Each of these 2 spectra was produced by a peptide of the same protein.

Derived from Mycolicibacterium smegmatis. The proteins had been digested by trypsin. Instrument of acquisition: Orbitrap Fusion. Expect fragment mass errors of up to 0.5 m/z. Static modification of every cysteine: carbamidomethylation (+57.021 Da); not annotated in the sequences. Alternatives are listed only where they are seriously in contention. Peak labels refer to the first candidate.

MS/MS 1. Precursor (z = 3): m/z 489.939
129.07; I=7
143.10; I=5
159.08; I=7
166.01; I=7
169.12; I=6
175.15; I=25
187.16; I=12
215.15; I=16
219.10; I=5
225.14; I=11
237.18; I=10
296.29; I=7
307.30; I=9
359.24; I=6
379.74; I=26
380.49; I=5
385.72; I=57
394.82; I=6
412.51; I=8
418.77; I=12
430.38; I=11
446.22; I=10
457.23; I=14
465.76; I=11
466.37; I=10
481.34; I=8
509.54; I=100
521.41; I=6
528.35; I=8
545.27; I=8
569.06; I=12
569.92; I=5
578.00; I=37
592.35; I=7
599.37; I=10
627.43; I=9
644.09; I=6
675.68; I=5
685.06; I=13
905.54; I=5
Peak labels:
175.15,y1
187.16,a2
215.15,b2
359.24,y6++
385.72,y11+++
394.82,y7++
418.77,y12+++
430.38,y8++
465.76,y9++
509.54,y10++
569.06,y11-H2O++ or b12++
578.00,y11++
599.37,y5-NH3
627.43,y12++
685.06,y13++
Candidate: VDVHSAAATTALRR
Posterior probability: 99%

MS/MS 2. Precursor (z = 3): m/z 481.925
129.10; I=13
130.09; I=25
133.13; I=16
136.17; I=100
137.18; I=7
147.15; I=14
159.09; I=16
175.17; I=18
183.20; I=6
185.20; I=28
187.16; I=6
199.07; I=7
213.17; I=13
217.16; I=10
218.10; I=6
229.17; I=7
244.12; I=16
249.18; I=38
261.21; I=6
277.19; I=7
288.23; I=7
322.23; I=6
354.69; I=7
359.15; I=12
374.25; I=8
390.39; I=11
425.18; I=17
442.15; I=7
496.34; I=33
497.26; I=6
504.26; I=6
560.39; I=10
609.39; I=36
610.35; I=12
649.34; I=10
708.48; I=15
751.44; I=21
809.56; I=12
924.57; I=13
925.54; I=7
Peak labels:
136.17,Imm-Y
175.17,y1
213.17,y3++
249.18,a2
277.19,b2
288.23,y2
354.69,y6++
374.25,b3-H2O
425.18,y3
496.34,y4
497.26,y4 13C
609.39,y5
610.35,y5 13C
708.48,y6
809.56,y7
924.57,y8
925.54,y8 13C
Candidate: YLDQDTVIAHLR
Posterior probability: 99%

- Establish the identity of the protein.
  Amidohydrolase 3 (MSMEI_3771, I7GCB4).

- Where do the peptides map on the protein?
  VDVHSAAATTALRR (137-150), YLDQDTVIAHLR (291-302).

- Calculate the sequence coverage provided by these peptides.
  The covered part amounts to 26 of 530 residues (5%).